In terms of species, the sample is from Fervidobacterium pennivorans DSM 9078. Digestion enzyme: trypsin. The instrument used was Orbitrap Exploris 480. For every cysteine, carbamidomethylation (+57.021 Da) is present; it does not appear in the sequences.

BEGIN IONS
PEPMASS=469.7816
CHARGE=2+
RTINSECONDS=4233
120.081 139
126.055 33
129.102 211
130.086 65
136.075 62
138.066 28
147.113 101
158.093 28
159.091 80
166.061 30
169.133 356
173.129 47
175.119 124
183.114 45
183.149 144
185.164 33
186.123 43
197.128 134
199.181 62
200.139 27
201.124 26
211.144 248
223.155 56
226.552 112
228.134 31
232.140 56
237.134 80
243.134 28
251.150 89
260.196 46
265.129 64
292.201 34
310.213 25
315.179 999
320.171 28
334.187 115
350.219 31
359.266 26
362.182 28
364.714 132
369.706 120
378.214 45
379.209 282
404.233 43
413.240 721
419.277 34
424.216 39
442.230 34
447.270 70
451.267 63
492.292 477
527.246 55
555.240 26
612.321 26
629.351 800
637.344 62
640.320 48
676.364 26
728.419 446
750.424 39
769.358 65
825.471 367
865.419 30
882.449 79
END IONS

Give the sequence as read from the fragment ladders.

For precursor m/z 469.7816 and charge 2+: neutral mass 937.549 Da.

From a start of water plus a proton (19.018), the y ions read from the C-terminal end:
y1 175.119: +156.101 = R
y2 232.140: +57.021 = G
y3 379.209: +147.069 = F
y4 492.292: +113.083 = L/I
y5 629.351: +137.059 = H
y6 728.419: +99.068 = V
y7 825.471: +97.052 = P
Last y -> MH+ (whole peptide): 113.08 = L/I

Reading the b ions from the N-terminus, with a proton (1.007) as the start:
b2 211.144: +210.137 = perhaps L/I + P (order unknown)
b3 310.213: +99.069 = V
b4 447.270: +137.057 = H

The matched sequence, IPVHLFGR, has a theoretical mass of 937.550 Da. The ladders do not distinguish L from I.

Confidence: confident, 99%
Fragment matches: 120.081 -> imm. F | 158.093 -> y1-NH3 | 169.133 -> PV-CO internal | 175.119 -> y1 | 183.149 -> a2 | 197.128 -> PV internal | 211.144 -> b2 | 223.155 -> HL-CO internal | 232.140 -> y2 | 237.134 -> VH internal | 251.150 -> HL internal | 292.201 -> b3-H2O | 310.213 -> b3 | 315.179 -> y5^2+ | 334.187 -> PVH internal | 350.219 -> VHL internal | 362.182 -> y3-NH3 | 364.714 -> y6^2+ | 379.209 -> y3 | 413.240 -> y7^2+ | 419.277 -> a4 | 447.270 -> b4 | 492.292 -> y4 | 612.321 -> y5-NH3 | 629.351 -> y5 | 728.419 -> y6 | 825.471 -> y7